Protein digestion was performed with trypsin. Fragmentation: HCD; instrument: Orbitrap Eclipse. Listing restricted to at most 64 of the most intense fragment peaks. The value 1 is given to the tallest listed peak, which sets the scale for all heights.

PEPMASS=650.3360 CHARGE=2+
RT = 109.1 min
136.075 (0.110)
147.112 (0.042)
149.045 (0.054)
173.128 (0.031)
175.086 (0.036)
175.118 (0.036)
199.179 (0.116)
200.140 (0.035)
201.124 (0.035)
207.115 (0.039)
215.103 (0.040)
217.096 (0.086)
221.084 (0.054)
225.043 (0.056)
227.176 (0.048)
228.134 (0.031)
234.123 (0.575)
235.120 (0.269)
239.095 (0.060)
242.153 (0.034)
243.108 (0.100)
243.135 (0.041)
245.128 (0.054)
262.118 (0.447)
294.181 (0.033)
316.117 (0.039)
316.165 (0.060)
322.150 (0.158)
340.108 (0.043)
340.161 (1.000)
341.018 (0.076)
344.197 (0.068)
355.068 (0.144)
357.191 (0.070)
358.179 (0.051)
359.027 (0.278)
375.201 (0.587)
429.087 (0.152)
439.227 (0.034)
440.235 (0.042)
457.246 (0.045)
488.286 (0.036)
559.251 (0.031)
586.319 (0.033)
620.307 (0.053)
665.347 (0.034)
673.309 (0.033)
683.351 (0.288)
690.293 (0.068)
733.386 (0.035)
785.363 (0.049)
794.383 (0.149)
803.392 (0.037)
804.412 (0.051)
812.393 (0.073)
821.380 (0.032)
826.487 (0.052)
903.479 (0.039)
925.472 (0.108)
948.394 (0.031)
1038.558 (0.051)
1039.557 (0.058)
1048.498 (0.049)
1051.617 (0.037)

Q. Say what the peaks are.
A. 243.11 is y2 | 340.16 is y3 | 439.23 is y4 | 683.35 is y6 | 812.39 is y7 | 925.47 is y8 | 1038.56 is y9 | 262.12 is b2 | 375.20 is b3 | 488.29 is b4 | 322.15 is y3-H2O | 794.38 is y7-H2O | 357.19 is b3-H2O | 358.18 is b3-NH3 | 1039.56 is b9-H2O | 234.12 is a2 | 199.18 is internal-LI-CO | 227.18 is internal-LI | 235.12 is internal-PH | 243.14 is internal-IE | 245.13 is internal-PF | 344.20 is internal-PFV

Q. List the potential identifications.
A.
1) NFLIEPFVPHS - 0.99

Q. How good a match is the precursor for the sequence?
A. Computed m/z 650.3402, giving -6.5 ppm error.

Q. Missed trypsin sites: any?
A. No site was missed.